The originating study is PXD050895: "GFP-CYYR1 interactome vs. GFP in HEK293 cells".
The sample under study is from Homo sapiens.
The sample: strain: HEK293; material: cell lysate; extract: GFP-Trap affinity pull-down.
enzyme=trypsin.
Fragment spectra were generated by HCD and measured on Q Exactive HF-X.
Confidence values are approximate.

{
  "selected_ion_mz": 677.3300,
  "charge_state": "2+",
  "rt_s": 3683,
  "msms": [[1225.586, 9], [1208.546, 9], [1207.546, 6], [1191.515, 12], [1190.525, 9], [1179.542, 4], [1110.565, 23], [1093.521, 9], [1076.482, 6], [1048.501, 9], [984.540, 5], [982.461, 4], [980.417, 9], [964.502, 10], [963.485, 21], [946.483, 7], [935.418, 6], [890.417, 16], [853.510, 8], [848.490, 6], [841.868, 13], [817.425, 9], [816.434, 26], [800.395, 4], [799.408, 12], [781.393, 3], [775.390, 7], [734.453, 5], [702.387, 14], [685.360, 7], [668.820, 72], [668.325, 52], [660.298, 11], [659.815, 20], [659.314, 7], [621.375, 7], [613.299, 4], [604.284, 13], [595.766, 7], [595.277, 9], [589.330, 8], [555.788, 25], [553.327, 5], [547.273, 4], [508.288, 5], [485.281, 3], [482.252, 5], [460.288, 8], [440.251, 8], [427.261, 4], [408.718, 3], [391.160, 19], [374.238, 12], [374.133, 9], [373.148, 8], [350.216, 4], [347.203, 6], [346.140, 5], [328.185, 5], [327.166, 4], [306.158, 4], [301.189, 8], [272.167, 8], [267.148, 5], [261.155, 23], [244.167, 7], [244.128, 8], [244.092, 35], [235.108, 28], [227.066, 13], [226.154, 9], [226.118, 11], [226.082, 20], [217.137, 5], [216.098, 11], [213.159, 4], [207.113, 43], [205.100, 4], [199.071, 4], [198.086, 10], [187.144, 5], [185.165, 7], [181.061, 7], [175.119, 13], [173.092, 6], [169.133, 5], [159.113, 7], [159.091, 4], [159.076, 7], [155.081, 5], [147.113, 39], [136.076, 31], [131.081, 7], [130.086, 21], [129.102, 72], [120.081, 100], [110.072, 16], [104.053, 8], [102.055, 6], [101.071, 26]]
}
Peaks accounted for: [(147.113, "y1 +K"), (261.155, "y2 +N"), (374.238, "y3 +L"), (702.387, "y6 +GRD"), (816.434, "y7 +N"), (408.718, "y7²⁺"), (482.252, "y8²⁺ +F"), (1110.565, "y9 +F"), (555.788, "y9²⁺"), (1225.586, "y10 +D"), (613.299, "y10²⁺"), (244.092, "b2 +QD"), (391.160, "b3 +F"), (980.417, "b8"), (1207.546, "b10 +LN"), (129.102, "y1-H2O"), (130.086, "y1-NH3"), (244.128, "y2-NH3"), (685.360, "y6-NH3"), (799.408, "y7-NH3"), (547.273, "y9-NH3²⁺"), (226.082, "b2-H2O"), (227.066, "b2-NH3"), (373.148, "b3-H2O"), (374.133, "b3-NH3"), (1076.482, "b9-NH3"), (1190.525, "b10-NH3"), (595.277, "b10-H2O²⁺"), (595.766, "b10-NH3²⁺"), (101.071, "a1"), (216.098, "a2"), (668.325, "parent-H2O²⁺"), (668.820, "parent-NH3²⁺"), (120.081, "imm. F"), (1208.546, "b10 isotope")]
Candidate peptides:
  QDFFNGRDLNK (99%)
Molecular formula: C59H88N18O19
Theoretical neutral mass: 1352.6473 Da
Error: -1.4 ppm
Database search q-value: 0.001
Protein: Heat shock 70 kDa protein 1A (HSPA1A, P0DMV8)
Protein's organism: Homo sapiens
Observed mass: 1352.645 Da
Peptide ends: one end was not made by the enzyme
Order not fixed by the main ion series: G6-D8